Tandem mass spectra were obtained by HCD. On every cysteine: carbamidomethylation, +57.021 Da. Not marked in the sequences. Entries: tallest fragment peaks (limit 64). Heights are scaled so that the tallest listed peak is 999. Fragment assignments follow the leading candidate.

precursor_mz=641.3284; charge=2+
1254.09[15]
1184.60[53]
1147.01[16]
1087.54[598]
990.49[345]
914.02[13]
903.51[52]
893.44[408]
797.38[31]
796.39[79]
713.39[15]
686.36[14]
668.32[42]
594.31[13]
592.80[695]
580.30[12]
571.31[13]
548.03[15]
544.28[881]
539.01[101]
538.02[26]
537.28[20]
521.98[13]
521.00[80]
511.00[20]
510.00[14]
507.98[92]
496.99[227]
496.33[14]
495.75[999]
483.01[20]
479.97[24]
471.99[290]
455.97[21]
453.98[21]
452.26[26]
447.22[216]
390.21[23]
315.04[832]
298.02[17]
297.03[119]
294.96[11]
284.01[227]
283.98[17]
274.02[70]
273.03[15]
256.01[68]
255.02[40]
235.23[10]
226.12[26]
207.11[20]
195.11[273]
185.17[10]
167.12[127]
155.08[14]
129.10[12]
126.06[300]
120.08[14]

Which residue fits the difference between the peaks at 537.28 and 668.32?
Gap of 131.04 observed, consistent with residue mass 131.04 for methionine (M).

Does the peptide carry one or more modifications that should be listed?
No modifications to list.

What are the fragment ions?
y4 = 390.21, y5 = 537.28, y6 = 668.32, y8 = 796.39, y9 = 893.44, y9++ = 447.22, y10 = 990.49, y10++ = 495.75, y11 = 1087.54, y11++ = 544.28, y12 = 1184.60, y12++ = 592.80, b2 = 195.11, a2 = 167.12, int. PG = 155.08, int. PGA = 226.12, immonium F = 120.08

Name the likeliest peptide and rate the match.
#1 PPPPPGAMFGASR - 0.99

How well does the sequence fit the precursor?
That is an error of +6.8 ppm, since the calculated m/z is 641.3241.

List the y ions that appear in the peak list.
y4, y5, y6, y8, y9, y10, y11 and y12.

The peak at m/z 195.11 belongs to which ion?
Peak at m/z 195.11, assigned b2: the first 2 residues (PP), charge 1+.